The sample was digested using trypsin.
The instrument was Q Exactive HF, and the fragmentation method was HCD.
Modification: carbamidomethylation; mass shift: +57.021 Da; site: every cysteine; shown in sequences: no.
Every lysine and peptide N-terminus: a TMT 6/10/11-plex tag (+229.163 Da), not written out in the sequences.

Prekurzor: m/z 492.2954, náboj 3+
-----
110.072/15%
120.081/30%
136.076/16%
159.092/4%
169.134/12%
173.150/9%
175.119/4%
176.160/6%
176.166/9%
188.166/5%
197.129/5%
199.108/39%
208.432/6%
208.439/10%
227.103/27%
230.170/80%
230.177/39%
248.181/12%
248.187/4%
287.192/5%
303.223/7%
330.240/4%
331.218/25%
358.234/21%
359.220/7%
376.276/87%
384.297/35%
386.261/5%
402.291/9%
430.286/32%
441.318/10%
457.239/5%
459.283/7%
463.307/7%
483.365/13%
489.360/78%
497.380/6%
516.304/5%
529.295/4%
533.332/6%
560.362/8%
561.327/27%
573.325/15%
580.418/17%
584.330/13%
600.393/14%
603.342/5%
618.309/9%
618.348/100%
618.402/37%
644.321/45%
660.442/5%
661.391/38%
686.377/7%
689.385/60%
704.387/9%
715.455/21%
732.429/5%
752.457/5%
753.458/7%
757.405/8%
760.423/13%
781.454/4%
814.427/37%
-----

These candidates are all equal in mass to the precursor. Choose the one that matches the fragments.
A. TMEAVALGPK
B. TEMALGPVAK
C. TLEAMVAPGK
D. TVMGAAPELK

Option D. Looking at matched b and y ions, we get 2 for A, 2 for B, 2 for C and 11 for D.

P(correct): 99%
What each peak is:
- y1 +K, 376.276
- y2 +L, 489.360
- y3 +E, 618.402
- y4 +P, 715.455
- y4^2, 358.234
- b1 +T, 331.218
- b2 +V, 430.286
- b3 +M, 561.327
- b4 +G, 618.348
- b5 +A, 689.385
- b6 +A, 760.423
- y3-H2O, 600.393
- a1, 303.223
- a2, 402.291
- a3, 533.332
- a5, 661.391
- a6, 732.429
- PE-CO internal, 199.108
- PE internal, 227.103
- intact tag, 230.170